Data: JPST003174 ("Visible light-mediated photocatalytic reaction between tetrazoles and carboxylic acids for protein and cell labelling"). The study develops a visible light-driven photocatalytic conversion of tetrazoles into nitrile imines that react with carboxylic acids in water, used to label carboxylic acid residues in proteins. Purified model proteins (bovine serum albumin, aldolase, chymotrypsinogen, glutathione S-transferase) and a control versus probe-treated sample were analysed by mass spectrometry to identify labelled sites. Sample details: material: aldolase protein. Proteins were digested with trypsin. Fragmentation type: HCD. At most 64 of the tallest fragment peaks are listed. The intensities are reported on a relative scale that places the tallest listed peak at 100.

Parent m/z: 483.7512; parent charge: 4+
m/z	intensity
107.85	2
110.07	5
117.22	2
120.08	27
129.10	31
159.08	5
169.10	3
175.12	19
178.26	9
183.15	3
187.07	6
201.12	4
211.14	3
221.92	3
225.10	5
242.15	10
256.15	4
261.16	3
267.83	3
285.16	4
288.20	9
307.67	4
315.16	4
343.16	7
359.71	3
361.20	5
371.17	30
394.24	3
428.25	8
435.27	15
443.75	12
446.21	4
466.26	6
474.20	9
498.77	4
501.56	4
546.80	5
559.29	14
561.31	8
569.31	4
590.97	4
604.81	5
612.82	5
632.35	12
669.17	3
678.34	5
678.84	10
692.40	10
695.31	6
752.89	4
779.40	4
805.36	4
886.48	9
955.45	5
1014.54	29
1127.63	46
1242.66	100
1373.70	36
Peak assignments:
- 1242.66: y10
- 1127.63: y9
- 1373.70: y11
- 1014.54: y8
- 120.08: imm. F
- 175.12: y1
- 435.27: y3
- 559.29: b5
- 443.75: y7++
- 678.84: y11-NH3++
- 692.40: y6
- 242.15: internal LQ
- 288.20: y2
- 886.48: y7
- 428.25: b4
- 187.07: internal GE
- 159.08: internal GE-CO
- 612.82: y10-H2O++
- 110.07: imm. H
- 678.34: y11-H2O++
- 805.36: b7
- 315.16: internal KGE
- 201.12: internal SL
- 498.77: y8-H2O++
- 261.16: internal LF
Assignment: LKGEMMDLQH[+57.0215]GSLFLR (leaning, 75%)
Measured neutral mass: 1930.976 Da